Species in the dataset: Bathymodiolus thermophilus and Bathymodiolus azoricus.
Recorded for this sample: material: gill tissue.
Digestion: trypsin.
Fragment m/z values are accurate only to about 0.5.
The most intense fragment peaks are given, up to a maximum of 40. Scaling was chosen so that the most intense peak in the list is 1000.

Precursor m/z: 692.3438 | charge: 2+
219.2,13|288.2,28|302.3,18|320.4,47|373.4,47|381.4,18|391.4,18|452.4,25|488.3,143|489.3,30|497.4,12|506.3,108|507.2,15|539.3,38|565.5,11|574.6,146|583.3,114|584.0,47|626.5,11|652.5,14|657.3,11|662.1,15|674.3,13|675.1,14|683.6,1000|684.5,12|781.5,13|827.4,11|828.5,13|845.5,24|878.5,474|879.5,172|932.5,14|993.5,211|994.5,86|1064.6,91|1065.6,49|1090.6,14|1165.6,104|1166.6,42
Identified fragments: 452.4 [y4], 539.3 [y5], 878.5 [y8], 993.5 [y9], 1064.6 [y10], 1165.6 [y11], 583.3 [y11^2+], 219.2 [b2], 320.4 [b3], 506.3 [b5], 845.5 [b8], 932.5 [b9], 1090.6 [b11], 574.6 [y11-H2O^2+], 373.4 [b4-H2O], 488.3 [b5-H2O], 827.4 [b8-H2O], 683.6 [precursor-H2O^2+], 489.3 [b5-H2O M+1], 507.2 [b5 M+1], 879.5 [y8 M+1], 994.5 [y9 M+1], 1065.6 [y10 M+1], 1166.6 [y11 M+1]
Sequence: AFTADPELSASFK (99%)
Molecular formula: C63H94N14O21
Precursor mass error: +0.9 ppm
Matched intensity: 92%
Bond coverage: 7 of 12
Neutral mass: 1382.673 Da
Order not shown by the fragments: A1-F2, P6-L8, A10-S11, F12-K13